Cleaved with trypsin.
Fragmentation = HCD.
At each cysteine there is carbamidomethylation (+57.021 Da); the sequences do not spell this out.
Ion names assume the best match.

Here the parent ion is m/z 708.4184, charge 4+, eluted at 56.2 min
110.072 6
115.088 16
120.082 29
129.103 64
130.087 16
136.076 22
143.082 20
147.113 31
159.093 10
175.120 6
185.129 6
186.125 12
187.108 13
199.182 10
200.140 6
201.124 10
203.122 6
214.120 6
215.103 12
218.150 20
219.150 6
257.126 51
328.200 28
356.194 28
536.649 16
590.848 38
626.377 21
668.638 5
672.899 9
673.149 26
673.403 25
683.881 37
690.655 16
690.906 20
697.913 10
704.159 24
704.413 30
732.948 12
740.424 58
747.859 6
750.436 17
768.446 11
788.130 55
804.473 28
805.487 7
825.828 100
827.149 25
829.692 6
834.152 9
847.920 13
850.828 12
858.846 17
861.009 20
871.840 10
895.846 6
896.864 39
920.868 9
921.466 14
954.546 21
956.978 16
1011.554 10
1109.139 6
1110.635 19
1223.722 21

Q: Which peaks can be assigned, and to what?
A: {"115.088": "a2", "120.082": "imm(F)", "129.103": "y1-H2O", "130.087": "y1-NH3", "143.082": "b2", "147.113": "y1", "185.129": "internal LA", "186.125": "internal NV-CO", "200.140": "y2-H2O", "201.124": "y2-NH3", "214.120": "internal NV", "218.150": "y2", "257.126": "b3", "328.200": "a4", "356.194": "b4", "536.649": "y15 3+", "590.848": "y11 2+", "626.377": "y18 3+", "672.899": "y25 4+", "673.149": "y25 4+ M+1", "673.403": "y25 4+ M+2", "683.881": "y13 2+", "690.655": "y26 4+", "690.906": "y26 4+ M+1", "704.159": "prec-NH3 4+", "704.413": "prec-NH3 4+ M+1", "732.948": "b14 2+", "740.424": "y14 2+", "750.436": "y21 3+", "788.130": "y22 3+", "804.473": "y15 2+", "825.828": "y23 3+", "834.152": "b24 3+", "858.846": "y24 3+", "861.009": "y16 2+", "871.840": "b25 3+", "896.864": "y25 3+", "954.546": "b9", "1011.554": "b10", "1110.635": "b11", "1223.722": "b12"}

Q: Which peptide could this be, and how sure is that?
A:
  AANVLITRDGVLKLADFGLARAFSLAK | 99%